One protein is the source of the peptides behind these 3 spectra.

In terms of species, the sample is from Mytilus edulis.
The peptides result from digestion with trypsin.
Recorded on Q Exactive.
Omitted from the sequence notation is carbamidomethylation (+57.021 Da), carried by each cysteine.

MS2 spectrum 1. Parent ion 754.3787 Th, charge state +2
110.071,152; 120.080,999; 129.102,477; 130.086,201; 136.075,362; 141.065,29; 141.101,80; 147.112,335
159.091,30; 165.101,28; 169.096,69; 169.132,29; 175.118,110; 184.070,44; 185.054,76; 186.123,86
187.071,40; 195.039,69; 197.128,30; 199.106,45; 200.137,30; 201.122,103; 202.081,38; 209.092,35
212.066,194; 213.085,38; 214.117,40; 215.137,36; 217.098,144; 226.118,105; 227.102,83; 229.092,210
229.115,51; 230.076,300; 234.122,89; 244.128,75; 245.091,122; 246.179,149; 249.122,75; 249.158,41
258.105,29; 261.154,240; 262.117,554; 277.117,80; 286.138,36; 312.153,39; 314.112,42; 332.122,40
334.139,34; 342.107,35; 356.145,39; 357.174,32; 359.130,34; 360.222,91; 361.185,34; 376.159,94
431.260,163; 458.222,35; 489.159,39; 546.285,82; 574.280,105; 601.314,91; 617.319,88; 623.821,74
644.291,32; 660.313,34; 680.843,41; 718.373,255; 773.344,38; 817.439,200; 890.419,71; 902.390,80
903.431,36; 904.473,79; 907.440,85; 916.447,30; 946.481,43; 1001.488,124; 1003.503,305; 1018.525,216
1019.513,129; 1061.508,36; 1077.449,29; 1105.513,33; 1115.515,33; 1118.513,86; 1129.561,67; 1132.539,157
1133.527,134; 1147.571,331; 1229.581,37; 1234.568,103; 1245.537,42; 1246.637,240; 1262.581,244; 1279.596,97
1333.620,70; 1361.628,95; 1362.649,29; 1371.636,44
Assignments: y1+ 147.112, y2+ 246.179, y5+ 601.314, y7+ 904.473, y8+ 1018.525, y9+ 1147.571, y9++ 574.280, y10+ 1246.637, y10++ 623.821, y11++ 680.843, b2+ 262.117, b3+ 361.185, b7+ 907.440, b9+ 1133.527, b10+ 1262.581, b11+ 1361.628, y1-H2O+ 129.102, y1-NH3+ 130.086, y8-NH3+ 1001.488, y9-H2O+ 1129.561, b2-NH3+ 245.091, b7-NH3+ 890.419, b9-H2O+ 1115.515, b10-NH3+ 1245.537, a2+ 234.122, int. NV-CO 186.123, int. PE-CO 199.106, int. VE-CO 201.122, int. PE-H2O 209.092, int. NV 214.117, int. PE 227.102, int. VE 229.115, int. PEE 356.145, immonium F 120.080
Ranking:
1. FNVENFRPEEVK, probability 99%

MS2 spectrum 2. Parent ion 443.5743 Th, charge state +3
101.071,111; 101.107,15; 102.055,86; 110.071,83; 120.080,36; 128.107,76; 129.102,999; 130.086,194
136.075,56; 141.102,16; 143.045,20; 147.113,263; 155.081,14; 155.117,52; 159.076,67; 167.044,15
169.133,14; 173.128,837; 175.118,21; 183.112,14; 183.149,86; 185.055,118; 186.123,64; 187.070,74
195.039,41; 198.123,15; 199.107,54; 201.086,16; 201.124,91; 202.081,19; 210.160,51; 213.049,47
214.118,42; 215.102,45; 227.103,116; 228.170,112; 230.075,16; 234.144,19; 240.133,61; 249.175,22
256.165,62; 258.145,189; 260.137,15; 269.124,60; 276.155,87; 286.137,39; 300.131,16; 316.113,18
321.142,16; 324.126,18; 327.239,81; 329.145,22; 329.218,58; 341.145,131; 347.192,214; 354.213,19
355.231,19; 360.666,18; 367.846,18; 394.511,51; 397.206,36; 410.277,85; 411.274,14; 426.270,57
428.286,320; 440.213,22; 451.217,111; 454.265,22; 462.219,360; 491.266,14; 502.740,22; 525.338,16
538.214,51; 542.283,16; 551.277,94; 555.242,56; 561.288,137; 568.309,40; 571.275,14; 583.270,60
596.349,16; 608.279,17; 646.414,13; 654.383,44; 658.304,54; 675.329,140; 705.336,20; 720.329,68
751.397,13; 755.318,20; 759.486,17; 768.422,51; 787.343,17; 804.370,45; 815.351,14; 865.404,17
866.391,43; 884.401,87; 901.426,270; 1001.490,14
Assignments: y1+ 147.113, y2+ 276.155, y3+ 347.192, y4+ 462.219, y5+ 561.288, y6+ 675.329, y7+ 804.370, y8+ 901.426, y8++ 451.217, b2+ 201.124, b3+ 329.218, b4+ 428.286, b5+ 525.338, b6+ 654.383, b7+ 768.422, y1-H2O+ 129.102, y1-NH3+ 130.086, y2-H2O+ 258.145, y6-NH3+ 658.304, y7-NH3+ 787.343, y8-NH3+ 884.401, b2-H2O+ 183.112, b4-H2O+ 410.277, b7-NH3+ 751.397, a2+ 173.128, int. DA-CO 159.076, int. NV-CO 186.123, int. DA 187.070, int. PE-CO 199.107, int. AE 201.086, int. NV 214.118, int. VD 215.102, int. PE 227.103, int. VK 228.170, int. VDA 286.137, int. DAE 316.113, int. VKV 327.239, int. NVD 329.145, int. PEN 341.145, int. VPEN 440.213, int. KVPE 454.265, int. PENVD 555.242, immonium K 101.107, immonium E 102.055
Ranking:
1. TVKVPENVDAEK, probability 99%

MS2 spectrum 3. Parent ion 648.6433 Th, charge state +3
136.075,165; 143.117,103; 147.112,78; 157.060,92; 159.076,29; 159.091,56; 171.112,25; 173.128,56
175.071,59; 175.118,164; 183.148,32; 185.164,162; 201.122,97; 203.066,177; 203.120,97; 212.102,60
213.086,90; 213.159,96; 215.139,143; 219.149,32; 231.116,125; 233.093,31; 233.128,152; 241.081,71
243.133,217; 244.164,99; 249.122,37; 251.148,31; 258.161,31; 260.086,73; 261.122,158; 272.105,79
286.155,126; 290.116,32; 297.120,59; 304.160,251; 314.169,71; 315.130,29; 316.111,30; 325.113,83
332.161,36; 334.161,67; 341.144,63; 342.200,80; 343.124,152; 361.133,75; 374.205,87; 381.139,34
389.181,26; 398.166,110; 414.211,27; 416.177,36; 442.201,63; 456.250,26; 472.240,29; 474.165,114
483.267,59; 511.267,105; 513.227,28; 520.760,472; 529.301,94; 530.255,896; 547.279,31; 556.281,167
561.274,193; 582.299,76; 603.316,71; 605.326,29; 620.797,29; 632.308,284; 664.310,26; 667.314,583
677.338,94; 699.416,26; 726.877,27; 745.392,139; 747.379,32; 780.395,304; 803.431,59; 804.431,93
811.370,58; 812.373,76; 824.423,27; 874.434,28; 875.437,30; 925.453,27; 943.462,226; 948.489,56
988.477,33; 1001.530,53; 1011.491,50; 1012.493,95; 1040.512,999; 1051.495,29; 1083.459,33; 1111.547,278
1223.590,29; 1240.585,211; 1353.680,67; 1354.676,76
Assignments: y1+ 175.118, y2+ 304.160, y4+ 530.255, y5+ 667.314, y5++ 334.161, y6+ 780.395, y7+ 943.462, y7++ 472.240, y8+ 1040.512, y8++ 520.760, y9+ 1111.547, y9++ 556.281, y10+ 1240.585, y10++ 620.797, y11+ 1353.680, y11++ 677.338, y12++ 726.877, b2+ 203.066, b3+ 260.086, b4+ 361.133, y2-H2O+ 286.155, y3-NH3+ 416.177, y4-NH3+ 513.227, y7-H2O+ 925.453, y9-H2O++ 547.279, b4-H2O+ 343.124, b5-H2O+ 474.165, a2+ 175.071, int. GT 159.076, int. VL-CO 185.164, int. MV-CO 203.120, int. VL 213.159, int. LE-CO 215.139, int. MV 231.116, int. TM 233.093, int. PY-CO 233.128, int. LE 243.133, int. LH 251.148, int. PY 261.122, int. GTM-H2O 272.105, int. GTM 290.116, int. LEA 314.169, int. TMV 332.161, int. VLE 342.200, int. PYL 374.205, int. GTMV 389.181, int. YLH 414.211, int. PYLH 511.267, immonium Y 136.075, y11+ isotope 1354.676
Ranking:
1. SDGTMVLEAPYLHPEER, probability 99%
Likely co-fragmented peptide: VWLDPNETNEIANANSR, charge 3, m/z 648.31; its peaks: y5+ 561.274, y6+ 632.308, y7+ 745.392, y8+ 874.434, y9+ 988.477

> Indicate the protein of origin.
SHSP domain-containing protein (MEDL_36713, A0A8S3SYN5).

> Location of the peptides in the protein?
TVKVPENVDAEK (109-120), SDGTMVLEAPYLHPEER (127-143), FNVENFRPEEVK (167-178).

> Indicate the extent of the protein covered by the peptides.
Residues covered: 41; residues in the protein: 247; coverage: 17%.